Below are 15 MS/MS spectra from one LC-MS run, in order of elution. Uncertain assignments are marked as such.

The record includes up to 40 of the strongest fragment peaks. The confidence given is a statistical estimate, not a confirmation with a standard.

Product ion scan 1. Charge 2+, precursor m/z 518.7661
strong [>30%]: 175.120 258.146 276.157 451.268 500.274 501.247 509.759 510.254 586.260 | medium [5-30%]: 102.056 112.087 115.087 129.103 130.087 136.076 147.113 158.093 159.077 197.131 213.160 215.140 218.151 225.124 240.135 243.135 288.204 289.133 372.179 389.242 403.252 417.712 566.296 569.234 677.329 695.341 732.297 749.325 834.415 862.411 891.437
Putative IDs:
1) QGREDYIR (confident)
Explained peaks: 175.120 y1, 288.204 y2, 451.268 y3, 566.296 y4, 695.341 y5, 586.260 b5, 749.325 b6, 862.411 b7, 677.329 y5-18, 834.415 y6-17, 417.712 y6-17(2+), 891.437 y7-17, 569.234 b5-17, 732.297 b6-17, 158.093 a2, 509.759 parent-18(2+), 510.254 parent-17(2+), 102.056 imm. E, 112.087 imm. R-17, 136.076 imm. Y

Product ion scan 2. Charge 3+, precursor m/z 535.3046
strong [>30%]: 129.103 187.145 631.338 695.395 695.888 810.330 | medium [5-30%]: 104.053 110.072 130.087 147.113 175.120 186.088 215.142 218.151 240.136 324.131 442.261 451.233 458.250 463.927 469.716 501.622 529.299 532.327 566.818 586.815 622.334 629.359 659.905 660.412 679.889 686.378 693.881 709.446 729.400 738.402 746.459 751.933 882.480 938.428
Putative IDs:
1) TLKEHLHRIEEAK (confident)
Explained peaks: 147.113 y1, 218.151 y2, 882.480 y7, 566.818 y9(2+), 631.338 y10(2+), 463.927 y11(3+), 751.933 y12(2+), 501.622 y12(3+), 215.142 b2, 629.359 b10(2+), 693.881 b11(2+), 729.400 b12(2+), 129.103 y1-18, 130.087 y1-17, 622.334 y10-18(2+), 686.378 y11-18(2+), 187.145 a2, 529.299 parent-18(3+), 110.072 imm. H

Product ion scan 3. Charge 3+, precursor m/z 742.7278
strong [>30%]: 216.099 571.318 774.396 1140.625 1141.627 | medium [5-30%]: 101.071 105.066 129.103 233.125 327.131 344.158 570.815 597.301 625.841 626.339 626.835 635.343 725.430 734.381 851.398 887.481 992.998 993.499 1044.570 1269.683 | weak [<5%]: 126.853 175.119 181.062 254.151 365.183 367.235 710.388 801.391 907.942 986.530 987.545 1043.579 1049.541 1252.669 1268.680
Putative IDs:
1) KIAVLHDKGDYGKGYAEYAK (probable)
Explained peaks: 801.391 y7, 851.398 y15(2+), 907.942 y16(2+), 992.998 y18(2+), 1049.541 y19(2+), 129.103 y1-18, 993.499 y18(2+)+i
Likely co-fragmented peptide: SQQPGVLPENMKR (2+, m/z 742.39): 175.119 y1, 216.099 b2, 344.158 b3, 597.301 b6, 710.388 b7, 774.396 y6, 887.481 y7, 1043.579 y9, 1140.625 y10, 1268.680 y11

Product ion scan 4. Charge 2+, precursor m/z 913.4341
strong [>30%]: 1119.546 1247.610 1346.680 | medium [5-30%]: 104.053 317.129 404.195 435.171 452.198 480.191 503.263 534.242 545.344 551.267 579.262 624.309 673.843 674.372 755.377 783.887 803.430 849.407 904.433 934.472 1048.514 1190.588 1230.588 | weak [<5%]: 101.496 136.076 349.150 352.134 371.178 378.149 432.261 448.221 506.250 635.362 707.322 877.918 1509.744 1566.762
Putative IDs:
1) AGMGYVGAANMEELREK (confident)
Explained peaks: 432.261 y3, 545.344 y4, 803.430 y6, 934.472 y7, 1048.514 y8, 1119.546 y9, 1190.588 y10, 1247.610 y11, 624.309 y11(2+), 1346.680 y12, 673.843 y12(2+), 1509.744 y13, 755.377 y13(2+), 1566.762 y14, 783.887 y14(2+), 849.407 y15(2+), 877.918 y16(2+), 317.129 b4, 480.191 b5, 579.262 b6, 707.322 b8, 1230.588 y11-17, 452.198 a5, 551.267 a6, 904.433 parent-18(2+), 352.134 MGY internal, 104.053 imm. M, 136.076 imm. Y

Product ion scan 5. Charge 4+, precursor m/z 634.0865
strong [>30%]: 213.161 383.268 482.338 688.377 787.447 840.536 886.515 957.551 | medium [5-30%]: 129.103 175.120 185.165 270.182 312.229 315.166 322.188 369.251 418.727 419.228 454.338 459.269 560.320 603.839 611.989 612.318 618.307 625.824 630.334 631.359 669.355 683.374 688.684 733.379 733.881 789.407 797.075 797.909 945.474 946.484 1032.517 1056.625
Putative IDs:
1) KQLTPDEKQEMLEQIDLYRR (possible)
Explained peaks: 175.120 y1, 733.379 y11(2+), 683.374 b6, 733.881 y11(2+)+i
Likely co-fragmented peptide: LVVAVVGATGAVGR (2+, m/z 634.89): 213.161 b2, 312.229 b3, 383.268 b4, 459.269 y5, 688.377 y8, 787.447 y9, 886.515 y10, 957.551 y11

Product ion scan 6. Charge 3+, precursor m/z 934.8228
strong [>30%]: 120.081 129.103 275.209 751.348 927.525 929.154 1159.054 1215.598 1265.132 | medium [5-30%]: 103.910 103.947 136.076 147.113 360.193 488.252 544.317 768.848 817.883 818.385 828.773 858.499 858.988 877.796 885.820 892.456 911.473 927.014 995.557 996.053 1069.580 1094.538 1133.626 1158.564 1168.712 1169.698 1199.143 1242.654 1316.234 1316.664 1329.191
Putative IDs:
1) ATFSMQFHHYERVPAALAEELVKK (probable)
Explained peaks: 147.113 y1, 275.209 y2, 1168.712 y11, 858.499 y15(2+), 927.014 y16(2+), 995.557 y17(2+), 817.883 b13(2+), 1158.564 b20(2+), 129.103 y1-18, 929.154 parent-17(3+), 120.081 imm. F, 136.076 imm. Y, 818.385 b13(2+)+i, 996.053 y17(2+)+i

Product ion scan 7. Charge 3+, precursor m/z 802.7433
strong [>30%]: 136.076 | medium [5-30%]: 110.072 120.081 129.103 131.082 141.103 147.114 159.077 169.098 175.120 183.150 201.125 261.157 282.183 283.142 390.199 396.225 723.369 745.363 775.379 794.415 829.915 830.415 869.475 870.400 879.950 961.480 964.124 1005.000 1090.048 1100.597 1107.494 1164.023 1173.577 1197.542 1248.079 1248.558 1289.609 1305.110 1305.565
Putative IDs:
1) EVGLSYVGISLDGGEEVHDKFR (possible)
Explained peaks: 175.120 y1, 1173.577 y10, 829.915 y15(2+), 1100.597 b11-18, 201.125 a2, 110.072 imm. H, 120.081 imm. F, 136.076 imm. Y, 830.415 y15(2+)+i

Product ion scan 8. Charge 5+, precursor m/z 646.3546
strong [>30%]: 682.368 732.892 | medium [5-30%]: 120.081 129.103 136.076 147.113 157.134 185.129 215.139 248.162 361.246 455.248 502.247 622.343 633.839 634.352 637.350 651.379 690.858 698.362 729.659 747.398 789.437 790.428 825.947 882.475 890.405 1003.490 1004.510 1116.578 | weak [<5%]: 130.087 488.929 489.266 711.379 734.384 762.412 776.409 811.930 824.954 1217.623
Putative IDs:
1) ALLDKDGTKIVFYDALTPGERDYTAILTK (probable)
Explained peaks: 147.113 y1, 248.162 y2, 361.246 y3, 633.839 y11(2+), 682.368 y12(2+), 455.248 y12(3+), 732.892 y13(2+), 488.929 y13(3+), 789.437 y14(2+), 824.954 y15(2+), 185.129 b2, 651.379 b12(2+), 790.428 b14(2+), 825.947 b15(2+), 622.343 b17(3+), 129.103 y1-18, 130.087 y1-17, 157.134 a2, 215.139 LT internal, 120.081 imm. F, 136.076 imm. Y, 489.266 y13(3+)+i

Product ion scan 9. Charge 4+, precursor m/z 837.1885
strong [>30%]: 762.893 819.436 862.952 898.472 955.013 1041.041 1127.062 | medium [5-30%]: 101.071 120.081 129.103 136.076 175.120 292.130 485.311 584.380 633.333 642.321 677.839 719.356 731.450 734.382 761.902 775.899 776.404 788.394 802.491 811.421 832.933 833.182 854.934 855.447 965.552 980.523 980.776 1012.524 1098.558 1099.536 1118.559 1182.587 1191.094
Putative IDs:
1) KDKIVFAYQGDGDLASIGLAEIMHAANRGER (confident)
Explained peaks: 175.120 y1, 642.321 y11(2+), 677.839 y12(2+), 734.382 y13(2+), 762.893 y14(2+), 819.436 y15(2+), 862.952 y16(2+), 898.472 y17(2+), 955.013 y18(2+), 1012.524 y19(2+), 1041.041 y20(2+), 1098.558 y21(2+), 1127.062 y22(2+), 1191.094 y23(2+), 776.404 y29(4+), 485.311 b4, 584.380 b5, 731.450 b6, 802.491 b7, 965.552 b8, 633.333 b11(2+), 719.356 b13(2+), 775.899 b14(2+), 811.421 b15(2+), 854.934 b16(2+), 1118.559 y22-17(2+), 1182.587 y23-17(2+), 832.933 parent-17(4+), 292.130 YQ internal, 101.071 imm. Q, 120.081 imm. F, 136.076 imm. Y, 833.182 parent-17(4+)+i

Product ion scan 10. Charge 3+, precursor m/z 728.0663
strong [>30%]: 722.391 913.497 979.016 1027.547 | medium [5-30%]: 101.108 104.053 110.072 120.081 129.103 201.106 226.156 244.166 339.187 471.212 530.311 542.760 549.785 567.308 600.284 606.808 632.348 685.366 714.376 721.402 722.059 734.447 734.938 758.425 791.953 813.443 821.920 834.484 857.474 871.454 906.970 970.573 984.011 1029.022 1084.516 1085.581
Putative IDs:
1) KPMGADDRIIDIVLDRANGL (confident)
Explained peaks: 530.311 y5, 758.425 y7, 970.573 y9, 734.447 y13(2+), 791.953 y14(2+), 913.497 y17(2+), 979.016 y18(2+), 1027.547 y19(2+), 685.366 y19(3+), 226.156 b2, 600.284 b6, 606.808 b11(2+), 339.187 b3-18, 101.108 a1, 722.059 parent-18(3+), 722.391 parent-17(3+), 104.053 imm. M

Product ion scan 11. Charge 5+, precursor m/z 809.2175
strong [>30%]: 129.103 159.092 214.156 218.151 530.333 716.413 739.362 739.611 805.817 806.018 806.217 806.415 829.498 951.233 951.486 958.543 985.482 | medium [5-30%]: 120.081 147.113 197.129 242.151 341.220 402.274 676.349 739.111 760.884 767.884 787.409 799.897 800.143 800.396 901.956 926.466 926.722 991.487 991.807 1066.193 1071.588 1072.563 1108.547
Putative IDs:
1) QLVVAHDTNFKPFEFKGEDGKYTGFDIELWQAIAK (probable)
Explained peaks: 147.113 y1, 218.151 y2, 402.274 y4, 530.333 y5, 716.413 y6, 829.498 y7, 958.543 y8, 242.151 b2, 341.220 b3, 129.103 y1-18, 1108.547 b10-17, 214.156 a2, 805.817 parent-17(5+), 120.081 imm. F, 159.092 imm. W, 806.018 parent-17(5+)+i, 806.217 parent-17(5+)+2i, 806.415 parent-17(5+)+3i

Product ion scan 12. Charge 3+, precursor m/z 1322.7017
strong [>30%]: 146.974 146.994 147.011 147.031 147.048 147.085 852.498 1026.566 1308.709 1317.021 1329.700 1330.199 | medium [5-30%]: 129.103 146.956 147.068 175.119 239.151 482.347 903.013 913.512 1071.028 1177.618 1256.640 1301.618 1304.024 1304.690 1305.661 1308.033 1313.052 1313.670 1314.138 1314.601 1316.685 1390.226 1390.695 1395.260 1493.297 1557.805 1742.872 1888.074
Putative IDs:
1) VRIIPTGDEVLDFTLRPEPGAGQVVESNSQVLATMAR (possible)
Explained peaks: 175.119 y1, 1177.618 y11, 1071.028 y21(2+), 1329.700 y25(2+), 1493.297 y28(2+), 1557.805 y29(2+), 1742.872 y33(2+), 482.347 b4, 852.498 b8, 1308.709 b12, 913.512 b16(2+), 1026.566 b18(2+), 1395.260 b26(2+), 239.151 b2-17, 1316.685 parent-18(3+), 1317.021 parent-17(3+), 1330.199 y25(2+)+i

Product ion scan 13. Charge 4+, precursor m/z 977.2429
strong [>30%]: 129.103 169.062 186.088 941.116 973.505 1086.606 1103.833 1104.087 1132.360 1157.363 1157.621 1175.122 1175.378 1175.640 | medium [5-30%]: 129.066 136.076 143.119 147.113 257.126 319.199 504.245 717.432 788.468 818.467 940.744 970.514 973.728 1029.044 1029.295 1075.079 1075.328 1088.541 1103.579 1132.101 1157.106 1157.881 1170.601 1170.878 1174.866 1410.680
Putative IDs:
1) IRVGLMTDSIPGGFYNEKGEWGGFDYDIATEIAKR (possible)
Explained peaks: 717.432 y6, 788.468 y7, 1410.680 y25(2+), 1086.606 b10, 136.076 imm. Y

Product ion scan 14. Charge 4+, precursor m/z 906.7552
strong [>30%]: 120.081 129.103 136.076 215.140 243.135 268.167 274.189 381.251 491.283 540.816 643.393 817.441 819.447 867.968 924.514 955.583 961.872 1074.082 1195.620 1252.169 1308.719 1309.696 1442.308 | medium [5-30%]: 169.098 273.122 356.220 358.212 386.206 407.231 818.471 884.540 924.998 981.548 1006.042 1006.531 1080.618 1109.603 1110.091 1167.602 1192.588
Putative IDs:
1) EILSAGGIPAVIIGDAPGIKDKDAMAEEGLGYVLIK (possible)
Explained peaks: 1074.082 y20(2+), 1109.603 y21(2+), 1195.620 y23(2+), 1252.169 y24(2+), 1308.719 y25(2+), 1442.308 y28(2+), 961.872 y28(3+), 243.135 b2, 356.220 b3, 129.103 y1-18, 215.140 a2, 268.167 GIP internal, 273.122 SAGG internal, 381.251 IPAV internal, 136.076 imm. Y

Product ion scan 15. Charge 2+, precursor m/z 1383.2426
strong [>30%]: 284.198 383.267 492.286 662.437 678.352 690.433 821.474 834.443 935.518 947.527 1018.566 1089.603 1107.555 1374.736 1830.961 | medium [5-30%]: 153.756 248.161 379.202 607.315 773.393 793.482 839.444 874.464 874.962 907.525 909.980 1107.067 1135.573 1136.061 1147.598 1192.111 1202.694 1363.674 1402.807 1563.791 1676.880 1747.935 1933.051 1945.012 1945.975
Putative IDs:
1) AVLVLGHMNPDTDSIIAAIGVADLMTK (confident)
Explained peaks: 248.161 y2, 379.202 y3, 492.286 y4, 607.315 y5, 678.352 y6, 834.443 y8, 947.527 y9, 1018.566 y10, 1089.603 y11, 1202.694 y12, 1402.807 y14, 1830.961 y18, 1945.012 y19, 1135.573 y22(2+), 1192.111 y23(2+), 284.198 b3, 383.267 b4, 690.433 b7, 821.474 b8, 935.518 b9, 1147.598 b11, 1363.674 b13, 1563.791 b15, 1676.880 b16, 874.464 b17(2+), 909.980 b18(2+), 773.393 b15-18(2+), 662.437 a7, 793.482 a8, 907.525 a9, 1374.736 parent-17(2+), 874.962 b17(2+)+i

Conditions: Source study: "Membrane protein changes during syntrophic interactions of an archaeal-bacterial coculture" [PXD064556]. The study covers Nitratidesulfovibrio vulgaris str. Hildenborough and Methanococcus maripaludis S2. Digestion protease: trypsin. Precursors were fragmented using HCD; instrument: Orbitrap Exploris 480.